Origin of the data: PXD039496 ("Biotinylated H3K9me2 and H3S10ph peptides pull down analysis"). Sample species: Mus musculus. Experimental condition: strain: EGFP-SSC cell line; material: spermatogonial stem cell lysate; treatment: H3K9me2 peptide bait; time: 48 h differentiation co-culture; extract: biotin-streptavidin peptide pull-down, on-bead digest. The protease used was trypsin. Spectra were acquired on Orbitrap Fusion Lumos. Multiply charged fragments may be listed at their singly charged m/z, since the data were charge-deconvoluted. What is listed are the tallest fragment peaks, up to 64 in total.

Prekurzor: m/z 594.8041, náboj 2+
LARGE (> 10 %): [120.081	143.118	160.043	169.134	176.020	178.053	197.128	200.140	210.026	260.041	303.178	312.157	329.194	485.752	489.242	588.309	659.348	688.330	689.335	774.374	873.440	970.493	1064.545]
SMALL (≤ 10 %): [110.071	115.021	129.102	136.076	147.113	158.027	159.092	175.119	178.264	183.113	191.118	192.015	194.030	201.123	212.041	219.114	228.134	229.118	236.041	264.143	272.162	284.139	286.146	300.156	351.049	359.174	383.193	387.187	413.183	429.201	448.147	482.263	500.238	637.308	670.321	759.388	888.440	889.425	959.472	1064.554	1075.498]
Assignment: FAPVDAVADQR
Probability correct: 99%
Formula: C52H81N15O17
Calculated mass: 1187.5935 Da
Mass error: +0.1 ppm
Bonds covered: 8 of 10
Peptide ends: one end was not made by the enzyme
Explained peaks: F immonium 120.08 | y1 175.12 | a2 191.12 | b2 219.11 | y2 303.18 | internal PVD 312.16 | internal APVD 383.19 | internal PVDAV 482.26 | y9^2 485.75 | y4 489.24 | y5 588.31 | y6 659.35 | y7 774.37 | y8 873.44 | y9 970.49